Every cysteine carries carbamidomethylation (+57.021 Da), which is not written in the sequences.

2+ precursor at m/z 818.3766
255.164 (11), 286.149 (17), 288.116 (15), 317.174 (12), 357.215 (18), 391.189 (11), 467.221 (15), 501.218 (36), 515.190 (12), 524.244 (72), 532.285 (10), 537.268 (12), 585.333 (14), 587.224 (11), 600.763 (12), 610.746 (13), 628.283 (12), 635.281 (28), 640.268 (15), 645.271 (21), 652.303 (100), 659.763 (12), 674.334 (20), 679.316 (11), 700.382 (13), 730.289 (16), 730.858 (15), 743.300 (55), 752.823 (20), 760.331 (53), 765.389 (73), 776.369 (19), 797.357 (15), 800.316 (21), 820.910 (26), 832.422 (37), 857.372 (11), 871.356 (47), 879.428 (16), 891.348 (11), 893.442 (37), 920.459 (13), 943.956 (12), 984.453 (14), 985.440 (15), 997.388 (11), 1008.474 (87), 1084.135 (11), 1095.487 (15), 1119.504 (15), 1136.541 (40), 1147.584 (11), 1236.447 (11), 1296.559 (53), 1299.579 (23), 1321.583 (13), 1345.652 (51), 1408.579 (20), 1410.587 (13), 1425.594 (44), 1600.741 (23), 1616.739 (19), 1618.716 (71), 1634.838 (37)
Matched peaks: y3 (467.221), y4 (524.244), y5 (652.303), y6 (765.389), y7 (893.442), y8 (1008.474), y9 (1136.541), y10 (1296.559), y11 (1425.594), b5 (628.283), b6 (743.300), b7 (871.356), b8 (984.453), y2-H2O (286.149), y5-NH3 (635.281), y9-NH3 (1119.504), y10-NH3 2+ (640.268), y11-NH3 (1408.579), b9-NH3 (1095.487)
Plausible peptides:
1. [Delta:H(2)C(2)]-LAECQDQLQGYER, probability 70%
2. anything else, probability 30%
Observed mass: 1634.739 Da

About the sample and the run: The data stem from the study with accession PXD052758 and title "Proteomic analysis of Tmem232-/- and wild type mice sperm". The analysed material came from Mus musculus. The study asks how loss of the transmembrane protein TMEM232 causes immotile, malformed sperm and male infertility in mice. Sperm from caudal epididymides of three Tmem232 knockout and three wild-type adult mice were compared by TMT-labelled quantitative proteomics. Sample conditions: material: sperm from caudal epididymis; time: 8 weeks old; multiplexed genotypes: Tmem232 knockout and wild type. The enzyme used for digestion was trypsin. Instrument used: timsTOF Pro. Note that fragments of known charge are reported as if singly charged.